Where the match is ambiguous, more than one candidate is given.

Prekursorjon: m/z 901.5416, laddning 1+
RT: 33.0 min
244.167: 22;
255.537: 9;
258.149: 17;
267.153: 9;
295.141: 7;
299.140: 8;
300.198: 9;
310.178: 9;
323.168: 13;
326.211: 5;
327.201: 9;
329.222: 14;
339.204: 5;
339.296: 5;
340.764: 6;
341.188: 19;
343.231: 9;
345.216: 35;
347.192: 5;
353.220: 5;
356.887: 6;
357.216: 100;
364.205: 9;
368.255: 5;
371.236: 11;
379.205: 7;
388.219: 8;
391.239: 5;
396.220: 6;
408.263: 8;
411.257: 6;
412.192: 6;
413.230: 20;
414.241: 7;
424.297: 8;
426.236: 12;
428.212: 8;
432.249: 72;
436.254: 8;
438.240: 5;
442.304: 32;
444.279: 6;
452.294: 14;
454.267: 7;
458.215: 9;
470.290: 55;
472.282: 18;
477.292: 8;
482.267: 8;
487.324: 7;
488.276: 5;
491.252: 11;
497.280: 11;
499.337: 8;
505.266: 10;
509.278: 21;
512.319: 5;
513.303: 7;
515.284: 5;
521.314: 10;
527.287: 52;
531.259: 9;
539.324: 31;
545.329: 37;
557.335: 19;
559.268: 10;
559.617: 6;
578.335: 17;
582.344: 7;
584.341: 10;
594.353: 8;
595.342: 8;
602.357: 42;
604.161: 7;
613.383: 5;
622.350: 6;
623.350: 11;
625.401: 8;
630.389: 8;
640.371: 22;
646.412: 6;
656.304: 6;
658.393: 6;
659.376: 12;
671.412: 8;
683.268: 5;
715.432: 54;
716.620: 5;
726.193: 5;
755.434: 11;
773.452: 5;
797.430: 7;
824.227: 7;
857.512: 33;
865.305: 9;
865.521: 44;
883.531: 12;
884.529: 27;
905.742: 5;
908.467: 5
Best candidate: SVLGISTPK
Chance of being right: 99%
Modified residues: none | Backbone bonds with an ion: 7 of 8 | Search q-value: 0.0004 | Source protein: Protein FAM177A1 (FAM177A1, Q8N128) | Species: Homo sapiens
Ion assignments: y2 at 244.17, y3 at 345.22, y4 at 432.25, y5 at 545.33, y6 at 602.36, y7 at 715.43, b3 at 300.20, b4 at 357.22, b6 at 557.34, b7 at 658.39, b8 at 755.43, y3-H2O at 327.20, y4-H2O at 414.24, y6-H2O at 584.34, b4-H2O at 339.20, b5-H2O at 452.29, b6-H2O at 539.32, b7-H2O at 640.37, a4 at 329.22, a7 at 630.39, p-H2O at 883.53, p-NH3 at 884.53, internal GIS at 258.15, internal LGIS at 371.24

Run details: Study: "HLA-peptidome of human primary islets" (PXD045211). The sample was prepared from Homo sapiens. Recorded for this sample: material: pancreatic islets; clinical group: non-diabetic donor; treatment: none (untreated); extract: HLA class I-bound peptides (W6/32 immunoprecipitation). Enzyme field: none; sample not digested. Instrument: timsTOF SCP.